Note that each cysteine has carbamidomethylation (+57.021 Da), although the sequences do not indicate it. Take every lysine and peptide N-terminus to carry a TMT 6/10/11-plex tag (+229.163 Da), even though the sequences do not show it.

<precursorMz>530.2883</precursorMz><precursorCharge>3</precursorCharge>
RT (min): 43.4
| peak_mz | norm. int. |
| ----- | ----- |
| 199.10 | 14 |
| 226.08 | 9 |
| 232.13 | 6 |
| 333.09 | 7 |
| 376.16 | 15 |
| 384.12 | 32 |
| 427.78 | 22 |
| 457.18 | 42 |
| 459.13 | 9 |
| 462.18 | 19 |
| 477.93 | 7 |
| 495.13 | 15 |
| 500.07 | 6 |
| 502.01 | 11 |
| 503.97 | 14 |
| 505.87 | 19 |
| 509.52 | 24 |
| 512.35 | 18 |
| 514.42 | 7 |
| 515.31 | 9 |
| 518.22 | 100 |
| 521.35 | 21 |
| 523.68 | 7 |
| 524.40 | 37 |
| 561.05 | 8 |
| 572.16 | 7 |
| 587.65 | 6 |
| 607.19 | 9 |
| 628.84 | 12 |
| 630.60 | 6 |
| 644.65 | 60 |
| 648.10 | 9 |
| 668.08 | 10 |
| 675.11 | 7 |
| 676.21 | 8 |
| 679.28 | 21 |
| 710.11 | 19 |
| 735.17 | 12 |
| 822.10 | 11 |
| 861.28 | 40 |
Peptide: GAPVNVSSSDLTGR (0.99)
Mods: only the fixed ones
Calculated mass: 1587.8419 Da
Precursor mass error: +0.7 ppm
Intensity explained: 46%
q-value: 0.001
Protein's organism: Mus musculus
Stretches of unproven order: G1-V4, G13-R14
Fragment assignments: y2 +GR = 232.13, y3 +T = 333.09, y5 +DL = 561.05, y6 +S = 648.10, y7 +S = 735.17, y8 +S = 822.10, y10 2+ +NV = 518.22, b5 = 668.08, b6 2+ +V = 384.12, b7 2+ +S = 427.78, b9 2+ +SS = 514.42, b10 2+ +D = 572.16, b11 2+ +L = 628.84, b12 2+ +T = 679.28, y12-H2O 2+ = 607.19, b8-H2O 2+ = 462.18, precursor-H2O 3+ = 524.40

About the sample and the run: organism=Mus musculus. Cleaved with trypsin. The fragments were produced by CID. The fragment scans are low resolution (about ±0.5 m/z).